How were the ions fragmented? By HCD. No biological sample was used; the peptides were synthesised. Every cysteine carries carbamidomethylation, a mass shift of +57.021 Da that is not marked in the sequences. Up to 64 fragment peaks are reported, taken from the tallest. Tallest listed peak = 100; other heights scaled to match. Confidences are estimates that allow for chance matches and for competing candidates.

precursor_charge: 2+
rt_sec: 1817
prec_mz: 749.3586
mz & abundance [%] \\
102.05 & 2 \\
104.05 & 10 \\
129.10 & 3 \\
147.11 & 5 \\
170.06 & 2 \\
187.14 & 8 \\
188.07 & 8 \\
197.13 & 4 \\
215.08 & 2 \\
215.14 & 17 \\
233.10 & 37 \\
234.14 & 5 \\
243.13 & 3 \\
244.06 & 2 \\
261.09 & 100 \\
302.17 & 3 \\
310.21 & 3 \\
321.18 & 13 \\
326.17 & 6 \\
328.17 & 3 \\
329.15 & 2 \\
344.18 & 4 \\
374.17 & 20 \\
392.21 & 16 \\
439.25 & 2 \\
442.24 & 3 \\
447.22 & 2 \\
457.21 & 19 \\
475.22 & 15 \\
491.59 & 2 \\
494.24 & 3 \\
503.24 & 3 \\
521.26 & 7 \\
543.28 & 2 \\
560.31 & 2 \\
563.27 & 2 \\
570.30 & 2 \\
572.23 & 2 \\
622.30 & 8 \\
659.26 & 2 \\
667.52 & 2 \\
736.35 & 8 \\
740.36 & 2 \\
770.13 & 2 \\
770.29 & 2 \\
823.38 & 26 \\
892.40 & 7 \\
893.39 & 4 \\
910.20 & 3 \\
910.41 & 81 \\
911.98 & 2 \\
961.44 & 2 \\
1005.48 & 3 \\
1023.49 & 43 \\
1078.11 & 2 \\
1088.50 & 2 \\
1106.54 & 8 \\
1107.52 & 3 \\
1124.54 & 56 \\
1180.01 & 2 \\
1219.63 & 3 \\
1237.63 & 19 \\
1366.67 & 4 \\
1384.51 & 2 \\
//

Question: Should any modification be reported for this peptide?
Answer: No modifications to list.

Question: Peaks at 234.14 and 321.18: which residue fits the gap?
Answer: Peak-to-peak difference 87.04; matches serine (S), residue mass 87.03.

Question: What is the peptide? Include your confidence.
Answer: MEITLSSNTEASSK [0.99]

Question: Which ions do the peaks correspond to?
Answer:
- 102.05: immonium E
- 104.05: immonium M
- 129.10: y1-H2O
- 147.11: y1
- 187.14: IT-CO internal
- 197.13: IT-H2O internal
- 215.14: IT internal
- 233.10: a2
- 234.14: y2
- 243.13: EI internal
- 261.09: b2
- 302.17: TLS internal
- 321.18: y3
- 326.17: EIT-H2O internal
- 344.18: EIT internal
- 374.17: b3
- 392.21: y4
- 457.21: b4-H2O
- 475.22: b4
- 503.24: y5-H2O
- 521.26: y5
- 570.30: b5-H2O
- 622.30: y6
- 736.35: y7
- 823.38: y8
- 892.40: y9-H2O
- 893.39: y9-NH3
- 910.41: y9
- 1005.48: y10-H2O
- 1023.49: y10
- 1088.50: b10-H2O
- 1106.54: y11-H2O
- 1107.52: y11-NH3
- 1124.54: y11
- 1237.63: y12
- 1366.67: y13

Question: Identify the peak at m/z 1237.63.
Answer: Ion: y12. m/z: 1237.63. Corresponds to the last 12 residues (ITLSSNTEASSK), charge 1+.

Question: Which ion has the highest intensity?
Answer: The signal at m/z 261.09 corresponds to b2, namely the first 2 residues (ME), charge 1+.

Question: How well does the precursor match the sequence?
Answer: That is an error of -0.1 ppm, since the calculated m/z is 749.3587.